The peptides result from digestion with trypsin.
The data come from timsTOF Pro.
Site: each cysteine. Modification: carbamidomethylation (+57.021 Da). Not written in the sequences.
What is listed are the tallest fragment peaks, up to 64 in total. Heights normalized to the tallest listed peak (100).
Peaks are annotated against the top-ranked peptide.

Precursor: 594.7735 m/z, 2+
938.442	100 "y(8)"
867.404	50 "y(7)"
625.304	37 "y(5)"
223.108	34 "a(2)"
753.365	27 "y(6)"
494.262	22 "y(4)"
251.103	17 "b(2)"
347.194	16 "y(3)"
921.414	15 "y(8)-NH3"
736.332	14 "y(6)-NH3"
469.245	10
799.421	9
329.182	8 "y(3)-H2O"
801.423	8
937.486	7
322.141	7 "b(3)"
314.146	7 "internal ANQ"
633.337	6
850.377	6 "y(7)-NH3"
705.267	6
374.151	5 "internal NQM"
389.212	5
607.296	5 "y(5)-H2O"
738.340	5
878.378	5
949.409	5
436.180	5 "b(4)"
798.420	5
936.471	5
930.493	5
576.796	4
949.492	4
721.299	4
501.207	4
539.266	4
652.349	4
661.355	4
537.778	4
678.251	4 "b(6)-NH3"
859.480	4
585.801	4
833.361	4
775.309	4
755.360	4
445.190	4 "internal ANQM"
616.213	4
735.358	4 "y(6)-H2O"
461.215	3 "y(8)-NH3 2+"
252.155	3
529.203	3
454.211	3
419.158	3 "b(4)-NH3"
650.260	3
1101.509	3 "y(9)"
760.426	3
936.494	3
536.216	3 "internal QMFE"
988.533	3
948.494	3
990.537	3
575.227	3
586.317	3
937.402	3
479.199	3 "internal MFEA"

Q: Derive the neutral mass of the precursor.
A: It is 1187.532 Da, since (m/z − 1.00728) × 2 gives that value.

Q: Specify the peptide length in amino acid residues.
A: 10 residues long.

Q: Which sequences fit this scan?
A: SYANQMFEAK (confidence 0.99)

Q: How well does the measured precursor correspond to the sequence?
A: Theoretical m/z = 594.7713, thus error = +3.6 ppm.

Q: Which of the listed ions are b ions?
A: b2, b3 and b4.